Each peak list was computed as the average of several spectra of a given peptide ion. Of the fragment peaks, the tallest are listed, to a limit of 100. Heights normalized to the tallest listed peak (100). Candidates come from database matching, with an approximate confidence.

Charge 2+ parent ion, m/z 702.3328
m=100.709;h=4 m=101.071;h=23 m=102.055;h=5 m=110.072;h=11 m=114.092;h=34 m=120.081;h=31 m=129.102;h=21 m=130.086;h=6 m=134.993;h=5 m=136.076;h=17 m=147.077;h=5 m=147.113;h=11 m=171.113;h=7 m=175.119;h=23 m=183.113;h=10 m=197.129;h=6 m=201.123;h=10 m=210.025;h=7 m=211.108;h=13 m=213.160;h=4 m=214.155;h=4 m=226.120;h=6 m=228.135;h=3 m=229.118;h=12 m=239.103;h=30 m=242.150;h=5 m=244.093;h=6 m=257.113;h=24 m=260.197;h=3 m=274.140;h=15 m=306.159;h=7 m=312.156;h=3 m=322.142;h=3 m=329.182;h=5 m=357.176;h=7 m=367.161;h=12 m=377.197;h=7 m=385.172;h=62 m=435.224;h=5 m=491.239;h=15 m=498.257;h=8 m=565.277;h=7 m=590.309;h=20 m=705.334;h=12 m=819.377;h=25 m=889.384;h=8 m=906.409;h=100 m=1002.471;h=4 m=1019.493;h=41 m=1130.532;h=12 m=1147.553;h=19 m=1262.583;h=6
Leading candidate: [Acetyl]-VDQLSNDVNAMR
Probability correct: 0.99
Chemical formula: C56H94N18O22S; Share of listed intensity explained: 75%; Backbone bonds with an ion: 11 of 11; Protein: Major outer membrane lipoprotein Lpp (lpp, P69776); Taxon: Escherichia coli
Ions assigned: 101.071 imm. Q, 114.092 a1, 175.119 y1, 183.113 int(LS-H2O), 201.123 int(LS), 214.155 int(QL-CO), 229.118 a2, 239.103 b2-H2O, 242.150 int(QL), 244.093 int(DQ), 257.113 b2, 306.159 y2, 329.182 int(QLS), 357.176 a3, 367.161 b3-H2O, 377.197 y3, 385.172 b3, 491.239 y4, 498.257 b4, 565.277 y10-H2O^2+, 590.309 y5, 705.334 y6, 819.377 y7, 889.384 y8-NH3, 906.409 y8, 1002.471 y9-NH3, 1019.493 y9, 1130.532 y10-NH3, 1147.553 y10, 1262.583 y11

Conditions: Sample: Escherichia coli. Spectra were acquired by HCD fragmentation.